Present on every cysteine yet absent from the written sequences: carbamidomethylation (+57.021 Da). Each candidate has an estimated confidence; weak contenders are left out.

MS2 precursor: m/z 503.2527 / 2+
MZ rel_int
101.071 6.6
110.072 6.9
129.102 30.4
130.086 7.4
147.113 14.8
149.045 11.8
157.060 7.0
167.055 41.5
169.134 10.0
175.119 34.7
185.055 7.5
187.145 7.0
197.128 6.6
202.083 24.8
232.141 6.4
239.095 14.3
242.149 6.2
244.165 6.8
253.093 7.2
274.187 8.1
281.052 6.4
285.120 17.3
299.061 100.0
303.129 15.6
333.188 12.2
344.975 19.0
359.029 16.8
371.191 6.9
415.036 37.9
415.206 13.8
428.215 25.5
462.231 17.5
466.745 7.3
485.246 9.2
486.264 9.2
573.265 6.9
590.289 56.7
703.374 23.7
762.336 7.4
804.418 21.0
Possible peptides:
  SNTIQESAR | 0.99
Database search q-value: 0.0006
From protein: Uncharacterized protein (AXG93_4225s1520, A0A176WRU4)
Neutral mass: 1004.491 Da
Order not shown by the fragments: S1-N2, S7-A8
Explained peaks: 175.119 -> y1, 333.188 -> y3, 462.231 -> y4, 590.289 -> y5, 703.374 -> y6, 804.418 -> y7, 202.083 -> b2, 303.129 -> b3, 573.265 -> y5-NH3, 185.055 -> b2-NH3, 285.120 -> b3-H2O, 371.191 -> int IQE, 101.071 -> immonium Q

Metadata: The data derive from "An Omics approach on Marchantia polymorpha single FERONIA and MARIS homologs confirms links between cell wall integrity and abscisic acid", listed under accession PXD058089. The sample under study is from Marchantia polymorpha. Recorded for this sample: run type: fraction series; material: thallus with rhizoids; pooled conditions: Tak-1, Tak-2, Mpfer-1, Mpmri-1; extract: strong cation exchange fractionation; fraction: SCX fraction 5. Proteins were proteolysed with trypsin. Instrument and fragmentation method: Q Exactive Plus, HCD.